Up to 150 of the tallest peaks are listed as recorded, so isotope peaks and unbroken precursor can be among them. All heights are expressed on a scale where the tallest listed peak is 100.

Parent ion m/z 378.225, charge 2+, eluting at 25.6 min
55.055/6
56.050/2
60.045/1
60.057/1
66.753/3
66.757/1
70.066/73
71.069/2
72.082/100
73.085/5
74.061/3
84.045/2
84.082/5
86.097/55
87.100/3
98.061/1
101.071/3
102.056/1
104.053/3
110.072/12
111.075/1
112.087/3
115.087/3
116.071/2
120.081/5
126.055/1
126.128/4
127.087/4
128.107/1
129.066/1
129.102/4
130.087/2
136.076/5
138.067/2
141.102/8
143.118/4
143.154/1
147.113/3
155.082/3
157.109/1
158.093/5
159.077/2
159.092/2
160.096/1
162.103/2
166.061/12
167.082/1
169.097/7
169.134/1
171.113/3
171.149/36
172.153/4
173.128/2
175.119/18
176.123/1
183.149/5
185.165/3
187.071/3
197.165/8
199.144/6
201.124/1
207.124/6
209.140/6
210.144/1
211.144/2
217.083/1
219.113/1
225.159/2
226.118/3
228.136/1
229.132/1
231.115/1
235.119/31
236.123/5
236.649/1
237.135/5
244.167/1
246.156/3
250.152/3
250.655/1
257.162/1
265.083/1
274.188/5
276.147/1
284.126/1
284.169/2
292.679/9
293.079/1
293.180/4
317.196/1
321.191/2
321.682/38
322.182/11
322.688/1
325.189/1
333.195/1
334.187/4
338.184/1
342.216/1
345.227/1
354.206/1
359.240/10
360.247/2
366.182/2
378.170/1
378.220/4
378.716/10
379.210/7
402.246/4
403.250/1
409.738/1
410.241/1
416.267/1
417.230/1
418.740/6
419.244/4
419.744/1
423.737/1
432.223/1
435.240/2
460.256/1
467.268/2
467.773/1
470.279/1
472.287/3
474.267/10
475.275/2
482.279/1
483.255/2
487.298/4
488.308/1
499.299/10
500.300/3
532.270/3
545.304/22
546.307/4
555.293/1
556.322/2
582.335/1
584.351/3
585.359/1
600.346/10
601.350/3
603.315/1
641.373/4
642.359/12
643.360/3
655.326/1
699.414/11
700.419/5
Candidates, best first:
1. LPADLAR	possible, 50%
2. IPADIAR	possible, 50%
I/L variants: identical fragment masses.
Observed mass: 754.435 Da
Peak assignments for the first candidate: 70.066 [immonium P]; 86.097 [immonium L/I]; 321.682 [y(6)^2+]; 545.304 [y(5)]; 175.119 [y(1)]; 642.359 [y(6)]; 322.182 [y(6)^2+ isotope]; 359.240 [y(3)]; 474.267 [y(4)]; 158.093 [y(1)-NH3]; 183.149 [a(2)]; 546.307 [y(5) isotope]; 87.100 [immonium L/I isotope]; 643.360 [y(6) isotope]; 246.156 [y(2)]; 112.087 [immonium R-NH3]; 71.069 [immonium P isotope]; 211.144 [b(2)]; 360.247 [y(3) isotope]; 284.126 [internal PAD]; 157.109 [y(1)-H2O]; 176.123 [y(1) isotope]; 229.132 [y(2)-NH3]; 342.216 [y(3)-NH3]

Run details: The sample was obtained from Myxococcus xanthus DK 1622. Protease for the digest: trypsin. MS used: Q Exactive.